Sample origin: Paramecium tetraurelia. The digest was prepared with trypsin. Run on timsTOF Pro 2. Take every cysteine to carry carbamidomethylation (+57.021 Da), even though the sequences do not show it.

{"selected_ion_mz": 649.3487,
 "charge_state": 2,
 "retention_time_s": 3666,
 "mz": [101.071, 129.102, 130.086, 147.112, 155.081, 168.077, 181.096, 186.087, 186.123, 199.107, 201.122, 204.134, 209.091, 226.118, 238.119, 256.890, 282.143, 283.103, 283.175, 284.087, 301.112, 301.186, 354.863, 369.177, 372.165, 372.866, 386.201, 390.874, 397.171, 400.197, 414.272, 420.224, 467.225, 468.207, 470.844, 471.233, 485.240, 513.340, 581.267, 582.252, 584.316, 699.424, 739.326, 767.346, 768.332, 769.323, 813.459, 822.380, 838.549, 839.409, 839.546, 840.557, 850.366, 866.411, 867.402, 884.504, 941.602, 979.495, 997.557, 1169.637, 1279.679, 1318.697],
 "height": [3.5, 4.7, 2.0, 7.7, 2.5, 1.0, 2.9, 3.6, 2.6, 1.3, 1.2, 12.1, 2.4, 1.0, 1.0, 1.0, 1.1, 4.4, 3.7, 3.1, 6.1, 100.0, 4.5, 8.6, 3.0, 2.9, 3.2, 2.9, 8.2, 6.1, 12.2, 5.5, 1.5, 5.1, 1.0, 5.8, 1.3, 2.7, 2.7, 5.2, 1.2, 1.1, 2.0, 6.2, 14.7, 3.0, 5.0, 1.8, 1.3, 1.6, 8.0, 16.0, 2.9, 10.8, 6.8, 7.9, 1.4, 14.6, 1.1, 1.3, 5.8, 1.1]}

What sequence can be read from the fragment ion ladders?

Precursor neutral mass is 1296.683 Da (m/z 649.3487, charge state 2+).

y fragments, read from the C-terminus, starting with one water and one proton (19.018):
y1 147.112: +128.094 = K
y2 204.134: +57.022 = G
y3 301.186: +97.052 = P
y4 414.272: +113.086 = L/I
y5 513.340: +99.068 = V
y6 699.424: +186.084 = W
y7 813.459: +114.035 = N
y8 884.504: +71.045 = A
y? 1169.637: +285.133 = possibly E + R, or V + W
MH+ exceeds the last y ion by 128.05, corresponding to Q

For the b series, read from the N-terminus and start from a proton (1.007):
b2 186.087: +185.080 = possibly A + N, or G + Q
b3 301.112: +115.025 = D
b5 485.240: +184.128 = possibly A + L/I

From b 186.087, y 1169.637 and the neutral mass: 57.03 = G
From b 301.112, y 884.504 and the neutral mass: 113.08 = L/I

With a calculated mass of 1296.683 Da, QGDIANWVIPGK is the matched peptide. Note that the steps do not separate L from I.

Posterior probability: 0.99
Marked peaks: 101.07 a1 | 129.10 y1-H2O | 130.09 y1-NH3 | 147.11 y1 | 155.08 PG internal | 168.08 b2-H2O | 186.09 b2 | 186.12 y2-H2O | 204.13 y2 | 283.10 b3-H2O | 283.18 y3-H2O | 284.09 b3-NH3 | 301.11 b3 | 301.19 y3 | 372.17 ANW internal | 397.17 b4-NH3 | 400.20 NWV internal | 414.27 y4 | 467.23 b5-H2O | 468.21 b5-NH3 | 471.23 ANWV internal | 485.24 b5 | 513.34 y5 | 581.27 b6-H2O | 582.25 b6-NH3 | 699.42 y6 | 767.35 b7-H2O | 768.33 b7-NH3 | 813.46 y7 | 866.41 b8-H2O | 867.40 b8-NH3 | 884.50 y8 | 979.50 b9-H2O | 1169.64 y11